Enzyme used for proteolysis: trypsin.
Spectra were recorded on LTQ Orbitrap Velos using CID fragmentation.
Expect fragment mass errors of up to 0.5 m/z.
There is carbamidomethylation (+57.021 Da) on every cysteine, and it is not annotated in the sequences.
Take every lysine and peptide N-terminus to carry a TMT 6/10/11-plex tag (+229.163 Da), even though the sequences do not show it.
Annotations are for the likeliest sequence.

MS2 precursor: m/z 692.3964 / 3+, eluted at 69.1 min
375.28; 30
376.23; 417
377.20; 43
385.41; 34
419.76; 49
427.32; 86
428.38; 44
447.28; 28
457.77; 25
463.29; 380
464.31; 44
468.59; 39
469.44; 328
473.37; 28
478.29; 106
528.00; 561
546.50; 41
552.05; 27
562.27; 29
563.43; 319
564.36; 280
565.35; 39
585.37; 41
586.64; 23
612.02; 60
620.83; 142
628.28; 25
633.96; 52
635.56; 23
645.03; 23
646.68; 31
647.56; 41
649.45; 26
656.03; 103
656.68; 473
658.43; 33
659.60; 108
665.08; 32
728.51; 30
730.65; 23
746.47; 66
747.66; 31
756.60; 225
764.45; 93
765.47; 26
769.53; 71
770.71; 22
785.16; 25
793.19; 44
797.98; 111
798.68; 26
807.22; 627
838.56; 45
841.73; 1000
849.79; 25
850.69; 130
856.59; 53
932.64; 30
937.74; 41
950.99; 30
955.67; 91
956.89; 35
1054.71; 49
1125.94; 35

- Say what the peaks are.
  b16-H2O++ at 841.73; b15++ at 807.22; b9++ at 528.00; b12++ at 656.68; y1 at 376.23; y2 at 463.29; b8-H2O++ at 469.44; b10++ at 563.43; y3 at 564.36; b14++ at 756.60; b11++ at 620.83; b16++ at 850.69; b15-H2O++ at 797.98; b8++ at 478.29; y5 at 764.45; b8 at 955.67; b6 at 769.53; b7 at 856.59; b9 at 1054.71; y2 M+1 at 464.31; y1 M+1 at 377.20; b4 at 585.37; y3 M+1 at 565.35; y5 M+1 at 765.47; b6 M+1 at 770.71

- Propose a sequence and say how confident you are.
  AVANLASVVADAAETSK (0.99)